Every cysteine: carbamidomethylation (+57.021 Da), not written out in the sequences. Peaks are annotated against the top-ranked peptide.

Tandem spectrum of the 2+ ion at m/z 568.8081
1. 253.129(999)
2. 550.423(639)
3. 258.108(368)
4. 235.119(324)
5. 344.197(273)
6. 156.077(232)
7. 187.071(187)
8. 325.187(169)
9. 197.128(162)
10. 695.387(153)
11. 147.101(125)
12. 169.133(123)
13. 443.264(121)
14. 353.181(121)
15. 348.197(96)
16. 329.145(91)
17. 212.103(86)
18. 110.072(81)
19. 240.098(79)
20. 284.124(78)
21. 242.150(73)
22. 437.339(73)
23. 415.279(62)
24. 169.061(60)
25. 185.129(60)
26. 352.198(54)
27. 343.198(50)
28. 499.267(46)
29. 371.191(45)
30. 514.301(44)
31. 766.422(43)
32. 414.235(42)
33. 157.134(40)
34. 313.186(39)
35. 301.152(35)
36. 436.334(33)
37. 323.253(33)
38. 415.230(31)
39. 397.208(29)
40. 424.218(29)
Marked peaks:
* 156.08 = y1
* 253.13 = y2
* 352.20 = y3
* 499.27 = y4
* 695.39 = y6
* 348.20 = y6^2
* 766.42 = y7
* 187.07 = b2
* 258.11 = b3
* 371.19 = b4
* 235.12 = y2-H2O
* 169.06 = b2-H2O
* 240.10 = b3-H2O
* 353.18 = b4-H2O
* 424.22 = b5-H2O
* 343.20 = a4
* 157.13 = int(AL-CO)
* 169.13 = int(PV-CO)
* 185.13 = int(AL)
* 197.13 = int(PV)
* 242.15 = int(GAL)
* 313.19 = int(GALA)
* 344.20 = int(PVF)
* 415.23 = int(APVF)
* 443.26 = int(PVFV)
* 110.07 = imm H
Interpretation: EGALAPVFVPH [0.99]
Formula: C54H81N13O14 | Calculated monoisotopic mass: 1135.6026 Da | Explained intensity: 72% | Backbone bonds with an ion: 8 of 10 | Precursor neutral mass: 1135.602 Da | Specificity: one end was not made by the enzyme | Order not shown by the fragments: E1-G2, P6-V7

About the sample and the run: Protease for the digest: trypsin. Fragmentation was carried out by HCD, with Q Exactive HF as the instrument.